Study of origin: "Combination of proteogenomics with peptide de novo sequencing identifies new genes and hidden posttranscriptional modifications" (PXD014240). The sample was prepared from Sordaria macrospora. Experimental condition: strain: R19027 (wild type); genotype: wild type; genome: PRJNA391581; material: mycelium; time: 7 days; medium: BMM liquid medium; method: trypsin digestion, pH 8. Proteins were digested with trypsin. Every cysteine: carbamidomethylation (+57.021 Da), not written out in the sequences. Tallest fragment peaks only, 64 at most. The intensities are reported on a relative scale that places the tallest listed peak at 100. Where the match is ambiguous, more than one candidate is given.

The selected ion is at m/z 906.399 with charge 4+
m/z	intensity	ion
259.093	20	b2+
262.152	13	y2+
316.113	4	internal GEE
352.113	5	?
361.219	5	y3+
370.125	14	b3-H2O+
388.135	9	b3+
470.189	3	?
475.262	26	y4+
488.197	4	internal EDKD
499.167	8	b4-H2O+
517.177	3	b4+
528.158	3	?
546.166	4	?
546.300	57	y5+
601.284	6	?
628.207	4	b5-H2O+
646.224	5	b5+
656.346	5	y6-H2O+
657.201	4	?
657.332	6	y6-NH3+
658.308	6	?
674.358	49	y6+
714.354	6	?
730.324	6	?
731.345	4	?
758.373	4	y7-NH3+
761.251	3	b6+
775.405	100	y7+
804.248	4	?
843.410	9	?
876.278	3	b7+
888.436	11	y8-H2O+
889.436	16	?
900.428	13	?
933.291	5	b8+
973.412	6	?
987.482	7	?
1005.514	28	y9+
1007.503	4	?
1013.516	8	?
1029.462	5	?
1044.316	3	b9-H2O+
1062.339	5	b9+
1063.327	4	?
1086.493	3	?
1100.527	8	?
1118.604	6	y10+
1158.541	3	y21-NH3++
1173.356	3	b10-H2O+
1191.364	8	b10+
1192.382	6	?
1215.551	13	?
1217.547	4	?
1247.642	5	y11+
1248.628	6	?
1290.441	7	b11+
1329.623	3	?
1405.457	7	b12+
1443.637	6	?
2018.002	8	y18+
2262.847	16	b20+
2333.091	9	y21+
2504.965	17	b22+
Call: EEEEEDDGEEVDAEGIEDKDIELVMTQANVSR
Reliability: 0.99
Mods: none
Chemical formula: C146H232N38O67S
Calculated monoisotopic mass: 3621.5636 Da
Share of listed intensity explained: 74%
Backbone bonds with an ion: 22 of 31
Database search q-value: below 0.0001
Protein: Nascent polypeptide-associated complex subunit alpha (SMACR_01320, A0A8S8ZSP6)
Precursor neutral mass: 3621.567 Da